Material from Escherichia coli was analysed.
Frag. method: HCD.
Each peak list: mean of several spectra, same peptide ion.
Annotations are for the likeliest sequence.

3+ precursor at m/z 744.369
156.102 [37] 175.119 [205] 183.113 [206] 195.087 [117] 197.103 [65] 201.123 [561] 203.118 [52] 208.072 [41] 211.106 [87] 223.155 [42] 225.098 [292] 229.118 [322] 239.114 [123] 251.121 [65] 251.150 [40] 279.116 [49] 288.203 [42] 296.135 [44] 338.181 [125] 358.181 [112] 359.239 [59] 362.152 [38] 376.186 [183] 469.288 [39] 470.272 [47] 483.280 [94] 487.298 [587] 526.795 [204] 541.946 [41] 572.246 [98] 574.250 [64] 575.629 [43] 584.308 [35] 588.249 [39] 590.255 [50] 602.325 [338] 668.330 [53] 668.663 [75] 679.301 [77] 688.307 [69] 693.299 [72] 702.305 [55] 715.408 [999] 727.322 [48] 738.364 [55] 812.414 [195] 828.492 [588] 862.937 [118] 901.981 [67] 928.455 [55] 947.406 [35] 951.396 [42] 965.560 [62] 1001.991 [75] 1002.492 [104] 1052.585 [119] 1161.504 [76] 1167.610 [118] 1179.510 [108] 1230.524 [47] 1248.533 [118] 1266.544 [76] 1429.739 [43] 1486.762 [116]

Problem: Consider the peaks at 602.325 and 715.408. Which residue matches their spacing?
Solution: Gap of 113.083 observed, consistent with residue mass 113.084 for leucine or isoleucine (L/I).

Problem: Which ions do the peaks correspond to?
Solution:
m/z 175.12: y1
m/z 195.09: internal-HG
m/z 197.10: internal-SH-CO
m/z 201.12: a2
m/z 211.11: b2-H2O
m/z 223.16: internal-HI-CO
m/z 225.10: internal-SH
m/z 229.12: b2
m/z 239.11: internal-TH
m/z 251.12: internal-FM-CO
m/z 251.15: internal-HI
m/z 279.12: internal-FM
m/z 288.20: y2
m/z 296.14: internal-THG
m/z 338.18: internal-SHI
m/z 359.24: y3
m/z 376.19: b3
m/z 469.29: y4-H2O
m/z 470.27: y4-NH3
m/z 483.28: y8++
m/z 487.30: y4
m/z 526.80: y9++
m/z 584.31: y10++
m/z 590.26: b10++
m/z 602.33: y5
m/z 668.33: y17+++
m/z 668.66: y17+++ isotope
m/z 693.30: b12-H2O++
m/z 702.31: b12++
m/z 715.41: y6
m/z 727.32: b6-H2O
m/z 738.36: precursor-H2O+++
m/z 812.41: y14++
m/z 828.49: y7
m/z 862.94: y15++
m/z 928.46: y16++
m/z 947.41: b8-H2O
m/z 965.56: y8
m/z 1001.99: y17++
m/z 1002.49: y17++ isotope
m/z 1052.59: y9
m/z 1161.50: b10-H2O
m/z 1167.61: y10
m/z 1179.51: b10
m/z 1248.53: b11-H2O
m/z 1266.54: b11
m/z 1429.74: y12
m/z 1486.76: y13

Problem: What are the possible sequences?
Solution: EVFMTHGYVDSHIIDQALR
Match probability: 99%